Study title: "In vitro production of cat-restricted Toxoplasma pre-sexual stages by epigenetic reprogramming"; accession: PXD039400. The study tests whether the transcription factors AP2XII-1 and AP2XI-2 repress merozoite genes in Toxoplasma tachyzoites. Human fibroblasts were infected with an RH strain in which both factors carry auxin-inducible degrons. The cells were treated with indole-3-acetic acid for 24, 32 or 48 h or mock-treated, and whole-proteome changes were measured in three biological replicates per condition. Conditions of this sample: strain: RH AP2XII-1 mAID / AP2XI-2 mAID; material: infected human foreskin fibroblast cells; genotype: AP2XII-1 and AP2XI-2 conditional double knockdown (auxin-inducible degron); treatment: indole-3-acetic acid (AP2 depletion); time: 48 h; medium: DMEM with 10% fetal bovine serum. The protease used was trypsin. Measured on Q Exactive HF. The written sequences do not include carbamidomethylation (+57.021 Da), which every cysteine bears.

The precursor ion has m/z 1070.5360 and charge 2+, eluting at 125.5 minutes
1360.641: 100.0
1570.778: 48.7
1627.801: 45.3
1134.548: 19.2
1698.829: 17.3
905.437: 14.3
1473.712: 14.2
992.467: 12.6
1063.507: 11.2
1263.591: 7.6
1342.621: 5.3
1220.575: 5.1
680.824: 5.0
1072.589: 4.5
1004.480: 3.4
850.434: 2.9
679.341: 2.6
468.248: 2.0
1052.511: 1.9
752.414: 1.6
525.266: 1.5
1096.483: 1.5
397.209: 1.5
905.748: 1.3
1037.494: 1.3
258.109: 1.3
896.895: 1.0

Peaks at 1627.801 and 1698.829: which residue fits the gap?
They sit 71.028 apart, and that matches alanine (A) (residue mass 71.037).

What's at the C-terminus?
Residue: arginine (R).

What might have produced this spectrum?
LAGEAAGPLPEAASPEFVEER
P(correct): 0.99
Other contenders: -

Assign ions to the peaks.
y_12 = 1360.64; y_14 = 1570.78; y_15 = 1627.80; y_10 = 1134.55; y_16 = 1698.83; y_7 = 905.44; y_13 = 1473.71; y_8 = 992.47; y_9 = 1063.51; y_11 = 1263.59; y_12-H2O = 1342.62; y_12(2+) = 680.82; y_5 = 679.34; internal AGE = 258.11

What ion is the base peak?
For m/z 1360.641, the assignment is y_12: the last 12 residues (PEAASPEFVEER), charge 1+.